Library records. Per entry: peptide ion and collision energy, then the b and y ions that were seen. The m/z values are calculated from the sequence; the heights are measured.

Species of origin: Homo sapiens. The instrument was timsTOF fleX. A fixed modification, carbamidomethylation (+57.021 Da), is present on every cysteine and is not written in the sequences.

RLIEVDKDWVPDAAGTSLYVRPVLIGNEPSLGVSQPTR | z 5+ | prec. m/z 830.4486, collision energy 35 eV
270.192 35 b2
373.219 48 y3
429.246 39 y8(2+)
501.278 11 y4
521.288 70 y10(2+)
588.310 26 y5
627.846 68 b10(2+)
687.378 42 y6
726.414 19 b6
744.400 100 y7
769.404 65 b13(2+)
784.426 60 y15(2+)
833.433 11 b15(2+)
854.509 23 b7
857.484 65 y8
944.516 44 y9
969.536 76 b8
1010.071 38 y19(2+)
1041.569 18 y10
1155.616 74 b9
1193.132 48 b21(2+)
1347.734 52 b24(2+)

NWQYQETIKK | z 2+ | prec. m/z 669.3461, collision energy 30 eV
618.382 41 y5
746.441 100 y6
909.504 70 y7
1037.563 43 y8
1063.484 22 b8

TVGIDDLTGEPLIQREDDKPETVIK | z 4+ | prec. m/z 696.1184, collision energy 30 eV
258.145 53 b3
465.269 71 y8(2+)
486.256 27 b5
587.304 73 y10(2+)
601.283 63 b6
686.408 40 y6
714.367 55 b7
729.383 75 y12(2+)
814.503 48 y7
842.467 87 y14(2+)
872.436 47 b9
890.994 100 y15(2+)
955.515 56 y16(2+)
984.026 76 y17(2+)
1034.550 77 y18(2+)
1148.605 83 y20(2+)
1161.577 38 b21(2+)
1206.119 48 y21(2+)

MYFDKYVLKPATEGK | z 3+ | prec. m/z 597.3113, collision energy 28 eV
301.661 33 y6(2+)
434.225 22 y4
505.262 12 y5
553.316 54 y10(2+)
602.314 52 y6
617.364 48 y11(2+)
643.336 12 b10(2+)
674.877 56 y12(2+)
685.301 33 b5
730.409 49 y7
748.411 100 y13(2+)
829.943 97 y14(2+)
843.493 12 y8
848.365 18 b6
942.562 34 y9
947.433 18 b7
1060.517 24 b8
1105.625 6 y10
1188.612 17 b9

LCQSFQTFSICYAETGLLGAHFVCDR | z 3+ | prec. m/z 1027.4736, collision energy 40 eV
274.122 55 b2
402.181 31 b3
450.177 45 y3
489.213 49 b4
549.245 69 y4
636.281 62 b5
696.313 30 y5
764.340 40 b6
833.372 81 y6
854.909 52 y15(2+)
865.387 48 b7
904.409 100 y7
934.925 69 y16(2+)
961.431 55 y8
991.467 71 y17(2+)
1012.456 26 b8
1034.983 98 y18(2+)
1108.517 94 y19(2+)
1159.041 73 y20(2+)
1223.070 100 y21(2+)
1296.604 58 y22(2+)
1340.120 100 y23(2+)
1396.137 32 b24(2+)
1404.149 80 y24(2+)

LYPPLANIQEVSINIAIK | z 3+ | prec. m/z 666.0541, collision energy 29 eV
331.234 37 y3
557.827 59 y10(2+)
558.361 95 y5
655.381 65 b6
671.390 27 y12(2+)
671.445 80 y6
758.477 32 y7
769.424 49 b7
811.977 76 y15(2+)
857.545 100 y8
860.504 72 y16(2+)
882.508 84 b8
986.588 15 y9
1114.647 39 y10
1139.609 13 b10

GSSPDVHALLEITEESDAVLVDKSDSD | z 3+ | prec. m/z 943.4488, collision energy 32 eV
489.243 64 y9(2+)
551.231 41 y5
610.320 85 b12(2+)
625.791 87 y12(2+)
660.843 70 b13(2+)
666.258 47 y6
680.300 47 b7
725.365 42 b14(2+)
765.326 63 y7
789.886 91 b15(2+)
833.402 72 b16(2+)
878.410 74 y8
890.915 63 b17(2+)
926.421 58 y17(2+)
926.434 67 b18(2+)
975.968 83 b19(2+)
977.479 95 y9
977.505 23 b10
1032.510 74 b20(2+)
1048.516 39 y10
1082.044 100 b21(2+)
1106.548 20 b11
1163.543 12 y11
1219.632 33 b12
1247.121 53 b24(2+)
1250.575 46 y12
1304.635 55 b25(2+)

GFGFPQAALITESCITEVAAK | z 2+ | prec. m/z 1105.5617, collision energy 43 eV
388.255 30 y4
506.240 51 b5
618.346 34 y6
634.298 38 b6
705.336 66 b7
776.373 37 b8
889.457 48 b9
978.492 36 y9
1002.541 100 b10
1103.588 10 b11
1107.535 38 y10
1208.583 8 y11
1434.751 28 y13

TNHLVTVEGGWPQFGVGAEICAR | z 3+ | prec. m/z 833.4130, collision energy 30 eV
406.187 21 y3
519.271 56 y4
540.269 54 y10(2+)
565.309 17 b5
597.799 43 b11(2+)
646.325 64 b12(2+)
648.313 43 y5
652.824 100 y12(2+)
666.357 34 b6
710.354 45 b13(2+)
719.350 71 y6
745.864 44 y13(2+)
765.425 19 b7
776.372 37 y7
783.889 56 b14(2+)
812.399 42 b15(2+)
861.934 93 b16(2+)
867.407 48 y16(2+)
875.440 49 y8
890.444 38 b17(2+)
894.468 28 b8
916.941 6 y17(2+)
925.963 67 b18(2+)
932.462 37 y9
951.489 28 b9
967.465 40 y18(2+)
990.484 34 b19(2+)
1008.511 23 b10
1079.530 34 y10
1194.590 32 b11
1207.589 13 y11
1304.642 48 y12
1419.702 6 b13